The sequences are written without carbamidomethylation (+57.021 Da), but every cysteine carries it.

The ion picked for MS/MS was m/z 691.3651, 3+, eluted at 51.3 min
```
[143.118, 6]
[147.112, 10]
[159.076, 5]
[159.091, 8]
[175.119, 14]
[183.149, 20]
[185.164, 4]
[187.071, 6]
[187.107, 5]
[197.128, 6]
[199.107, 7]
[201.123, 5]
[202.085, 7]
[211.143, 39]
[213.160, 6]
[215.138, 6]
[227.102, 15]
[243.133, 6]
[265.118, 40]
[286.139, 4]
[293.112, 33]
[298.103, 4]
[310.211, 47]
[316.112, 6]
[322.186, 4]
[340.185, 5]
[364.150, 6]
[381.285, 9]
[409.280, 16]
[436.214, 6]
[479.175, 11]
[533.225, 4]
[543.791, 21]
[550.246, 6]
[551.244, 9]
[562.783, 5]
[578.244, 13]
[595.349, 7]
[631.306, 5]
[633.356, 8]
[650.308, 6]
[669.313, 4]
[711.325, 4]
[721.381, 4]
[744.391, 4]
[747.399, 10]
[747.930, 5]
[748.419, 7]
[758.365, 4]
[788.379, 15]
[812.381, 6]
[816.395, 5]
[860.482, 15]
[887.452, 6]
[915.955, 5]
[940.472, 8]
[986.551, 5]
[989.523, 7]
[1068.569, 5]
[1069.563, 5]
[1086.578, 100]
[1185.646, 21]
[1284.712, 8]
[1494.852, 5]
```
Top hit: YEADVPLVVPEINGAETKK (fairly high)
Modified residues: none; Elemental formula: C93H150N22O31; Error: -4.9 ppm; Matched intensity: 78%; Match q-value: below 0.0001; Organism: Phaeodactylum tricornutum; Measured neutral mass: 2071.073 Da
Peak assignments: 1086.578 -> y10; 310.211 -> int. VPL; 265.118 -> a2; 211.143 -> int. PL; 293.112 -> b2; 543.791 -> y10++; 1185.646 -> y11; 183.149 -> int. PL-CO; 409.280 -> int. VPLV; 227.102 -> int. PE; 788.379 -> b7; 860.482 -> y8; 578.244 -> b5; 479.175 -> b4; 147.112 -> y1; 747.399 -> y7; 633.356 -> y6; 1284.712 -> y12; 989.523 -> y9; 199.107 -> int. PE-CO; 364.150 -> b3; 187.071 -> int. AD; 213.160 -> int. LV; 887.452 -> b8; 550.246 -> a5; 243.133 -> int. EI; 197.128 -> int. VP; 316.112 -> int. EAD; 215.138 -> int. EI-CO; 159.076 -> int. AD-CO; 747.930 -> y14++; 1069.563 -> y10-H2O iso1; 1494.852 -> y14; 340.185 -> int. PEI; 1068.569 -> y10-H2O; 286.139 -> int. ADV; 298.103 -> int. EAD-H2O; 185.164 -> int. LV-CO

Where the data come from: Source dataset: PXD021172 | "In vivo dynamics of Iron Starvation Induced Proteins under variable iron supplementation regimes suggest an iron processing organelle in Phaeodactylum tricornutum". Taxon: Phaeodactylum tricornutum. Digestion of the proteins employed trypsin. Acquired on Q Exactive Plus.